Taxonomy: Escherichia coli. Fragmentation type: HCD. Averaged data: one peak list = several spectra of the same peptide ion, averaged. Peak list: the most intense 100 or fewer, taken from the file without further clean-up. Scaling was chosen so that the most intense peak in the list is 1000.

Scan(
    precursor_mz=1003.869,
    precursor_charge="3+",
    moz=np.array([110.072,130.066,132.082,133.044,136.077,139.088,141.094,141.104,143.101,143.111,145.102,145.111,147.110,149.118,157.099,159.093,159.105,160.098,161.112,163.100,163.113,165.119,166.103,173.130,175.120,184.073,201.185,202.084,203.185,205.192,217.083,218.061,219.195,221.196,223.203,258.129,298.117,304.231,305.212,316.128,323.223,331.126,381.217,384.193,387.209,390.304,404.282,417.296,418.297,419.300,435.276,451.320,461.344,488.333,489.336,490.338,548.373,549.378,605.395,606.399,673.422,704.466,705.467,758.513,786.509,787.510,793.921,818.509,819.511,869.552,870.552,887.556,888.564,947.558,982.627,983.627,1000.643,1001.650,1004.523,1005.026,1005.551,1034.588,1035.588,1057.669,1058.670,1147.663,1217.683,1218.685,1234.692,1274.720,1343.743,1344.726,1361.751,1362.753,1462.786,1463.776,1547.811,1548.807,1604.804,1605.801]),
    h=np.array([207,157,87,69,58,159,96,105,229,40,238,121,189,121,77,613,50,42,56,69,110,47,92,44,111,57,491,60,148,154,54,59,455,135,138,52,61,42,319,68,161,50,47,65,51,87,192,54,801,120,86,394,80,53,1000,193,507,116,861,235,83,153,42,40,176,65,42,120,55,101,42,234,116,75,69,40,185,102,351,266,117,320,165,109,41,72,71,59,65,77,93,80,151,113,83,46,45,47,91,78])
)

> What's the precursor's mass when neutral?
3008.585 Da = 3 × (m/z − 1.00728).

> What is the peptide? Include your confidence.
[iTRAQ8plex]-LAPSLTLGC[Carbamidomethyl]GSWGGNSISENVGPK[iTRAQ8plex], probability 99%

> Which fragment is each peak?
C(cam) immonium: 133.044
internal VG: 157.099
W immonium: 159.093
W immonium 13C: 160.098
internal NS-18: 184.073
internal NS: 202.084
internal SE: 217.083
internal GC[Carbamidomethyl]: 218.061
whole tag: 305.212
internal GGNS: 316.128
internal SEN: 331.126
a1: 390.304
b1: 418.297
b1 13C: 419.300
y1: 451.320
a2: 461.344
b2: 489.336
b2 13C: 490.338
y2: 548.373
y2 13C: 549.378
y3: 605.395
y3 13C: 606.399
b4: 673.422
y4: 704.466
y4 13C: 705.467
a5: 758.513
b5: 786.509
b5 13C: 787.510
y5: 818.509
y5 13C: 819.511
b6-18: 869.552
b6-18 13C: 870.552
b6: 887.556
b6 13C: 888.564
y6: 947.558
b7-18: 982.627
b7-18 13C: 983.627
b7: 1000.643
b7 13C: 1001.650
y7: 1034.588
y7 13C: 1035.588
b8: 1057.669
b8 13C: 1058.670
y8: 1147.663
b9: 1217.683
b9 13C: 1218.685
y9: 1234.692
b10: 1274.720
b11-18: 1343.743
b11-18 13C: 1344.726
b11: 1361.751
b11 13C: 1362.753
y12: 1462.786
y12 13C: 1463.776
b12: 1547.811
b12 13C: 1548.807

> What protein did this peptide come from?
Bifunctional aldehyde-alcohol dehydrogenase AdhE (adhE, P0A9Q7), residues 413 to 436.

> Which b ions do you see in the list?
b1, b2, b4, b5, b6, b7, b8, b9, b10, b11 and b12.

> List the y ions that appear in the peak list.
y1, y2, y3, y4, y5, y6, y7, y8, y9 and y12.

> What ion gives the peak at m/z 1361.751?
m/z 1361.751: b11, the first 11 residues (LAPSLTLGCGS), charge 1+.